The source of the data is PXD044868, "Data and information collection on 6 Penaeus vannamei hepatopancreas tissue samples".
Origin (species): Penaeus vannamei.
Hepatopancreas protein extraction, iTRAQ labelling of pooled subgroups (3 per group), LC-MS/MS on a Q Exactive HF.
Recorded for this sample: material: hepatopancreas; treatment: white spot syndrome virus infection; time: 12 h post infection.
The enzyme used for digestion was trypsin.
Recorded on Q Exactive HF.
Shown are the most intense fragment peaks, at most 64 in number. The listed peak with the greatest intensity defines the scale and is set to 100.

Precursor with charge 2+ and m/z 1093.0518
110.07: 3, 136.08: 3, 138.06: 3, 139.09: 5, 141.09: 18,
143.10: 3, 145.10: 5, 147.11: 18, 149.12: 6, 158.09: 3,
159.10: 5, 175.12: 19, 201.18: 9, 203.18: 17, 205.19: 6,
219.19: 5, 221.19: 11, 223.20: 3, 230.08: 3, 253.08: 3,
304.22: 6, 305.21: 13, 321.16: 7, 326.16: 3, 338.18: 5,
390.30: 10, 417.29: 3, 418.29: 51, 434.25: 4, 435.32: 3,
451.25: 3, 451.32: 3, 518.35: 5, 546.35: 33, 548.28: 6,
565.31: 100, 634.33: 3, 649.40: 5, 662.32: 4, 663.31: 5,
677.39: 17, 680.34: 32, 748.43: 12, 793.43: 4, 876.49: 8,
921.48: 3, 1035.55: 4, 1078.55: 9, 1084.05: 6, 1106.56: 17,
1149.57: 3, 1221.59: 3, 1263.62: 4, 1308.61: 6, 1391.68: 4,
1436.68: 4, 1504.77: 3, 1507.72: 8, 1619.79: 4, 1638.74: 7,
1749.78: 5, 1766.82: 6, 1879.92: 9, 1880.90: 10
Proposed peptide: [+304.2054]-LQMAQSDANQIN[+0.9840]NLYR selected as M+1 (prob. 90%)
Elemental formula: C85[13C]7H150N27[15N]O31S | Monoisotopic mass: 2183.0948 Da | Matched intensity: 70% | Order not fixed by the main ion series: N13-L14
Marked peaks: {"y1": 175.12, "y2": 338.18, "y4": 565.31, "y5": 680.34, "y6": 793.43, "y7": 921.48, "y9": 1106.56, "y10": 1221.59, "y11": 1308.61, "y12": 1436.68, "y13": 1507.72, "y14": 1638.74, "y15": 1766.82, "b1": 418.29, "b2": 546.35, "b3": 677.39, "b4": 748.43, "b5": 876.49, "b7": 1078.55, "b8": 1149.57, "b9": 1263.62, "b10": 1391.68, "b11": 1504.77, "b12": 1619.79, "y1-NH3": 158.09, "y2-NH3": 321.16, "y3-NH3": 434.25, "y4-NH3": 548.28, "y5-NH3": 663.31, "y15-NH3": 1749.78, "a1": 390.30, "a2": 518.35, "a3": 649.40, "p-NH3++": 1084.05, "int N[+0.9840]N": 230.08, "Imm-Y": 136.08}